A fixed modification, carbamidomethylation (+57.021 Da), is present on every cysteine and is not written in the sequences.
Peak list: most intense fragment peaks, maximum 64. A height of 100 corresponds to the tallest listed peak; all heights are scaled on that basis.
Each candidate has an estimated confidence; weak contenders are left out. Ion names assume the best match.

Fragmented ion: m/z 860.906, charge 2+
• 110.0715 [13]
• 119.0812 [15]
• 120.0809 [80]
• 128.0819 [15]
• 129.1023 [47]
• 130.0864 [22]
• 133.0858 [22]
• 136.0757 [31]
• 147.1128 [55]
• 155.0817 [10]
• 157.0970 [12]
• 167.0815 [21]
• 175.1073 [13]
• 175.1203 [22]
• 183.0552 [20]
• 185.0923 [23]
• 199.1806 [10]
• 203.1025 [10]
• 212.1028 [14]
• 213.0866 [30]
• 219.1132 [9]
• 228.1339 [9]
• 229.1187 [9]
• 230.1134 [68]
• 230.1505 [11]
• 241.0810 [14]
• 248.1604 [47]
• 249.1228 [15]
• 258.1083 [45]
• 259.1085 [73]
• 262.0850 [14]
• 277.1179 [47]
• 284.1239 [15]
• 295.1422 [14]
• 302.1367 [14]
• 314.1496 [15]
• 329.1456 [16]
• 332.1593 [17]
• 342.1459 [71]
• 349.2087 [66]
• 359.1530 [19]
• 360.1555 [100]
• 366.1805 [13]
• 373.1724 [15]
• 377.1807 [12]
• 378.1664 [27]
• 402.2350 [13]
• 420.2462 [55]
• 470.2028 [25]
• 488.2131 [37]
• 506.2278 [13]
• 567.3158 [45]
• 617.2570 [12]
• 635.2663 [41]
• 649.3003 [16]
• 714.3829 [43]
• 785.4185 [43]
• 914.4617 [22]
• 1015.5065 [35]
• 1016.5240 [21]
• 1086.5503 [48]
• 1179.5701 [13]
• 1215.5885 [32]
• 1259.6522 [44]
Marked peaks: 120.0809 = Imm-F; 129.1023 = y1-H2O; 130.0864 = y1-NH3; 147.1128 = y1; 175.1073 = internal-TT-CO; 185.0923 = internal-TT-H2O; 203.1025 = internal-TT; 212.1028 = internal-TQ-H2O; 219.1132 = internal-AF; 230.1134 = internal-TQ; 230.1505 = y2-H2O; 248.1604 = y2; 249.1228 = a2; 258.1083 = internal-QE; 259.1085 = b2-H2O; 277.1179 = b2; 284.1239 = internal-EAT-H2O; 295.1422 = internal-FF; 302.1367 = internal-EAT; 329.1456 = internal-QEA; 349.2087 = y3; 359.1530 = internal-TQE; 360.1555 = b3-H2O; 366.1805 = internal-AFF; 373.1724 = internal-ATEA; 378.1664 = b3; 402.2350 = y4-H2O; 420.2462 = y4; 488.2131 = b4-H2O; 506.2278 = b4; 567.3158 = y5; 617.2570 = b5-H2O; 635.2663 = b5; 714.3829 = y6; 785.4185 = y7; 914.4617 = y8; 1015.5065 = y9; 1086.5503 = y10; 1215.5885 = y11
Peptide matches:
  (fo)-FTTQEATEAFFATTK: good
Modified residues: formylation on the N-terminus; Molecular formula: C78H113N17O27; Cleavages seen: 13 of 14

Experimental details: Organisms in this study: Spodoptera frugiperda and Trichoplusia ni. Sample conditions: strain: Sf21; material: cells; extract: tryptic peptides, high pH reversed-phase prefractionated; method: MaxQuant Andromeda peak list, HCD FTMS. Cleaved with trypsin. Fragment m/z values are singly charged equivalents where a charge could be assigned, and as recorded otherwise.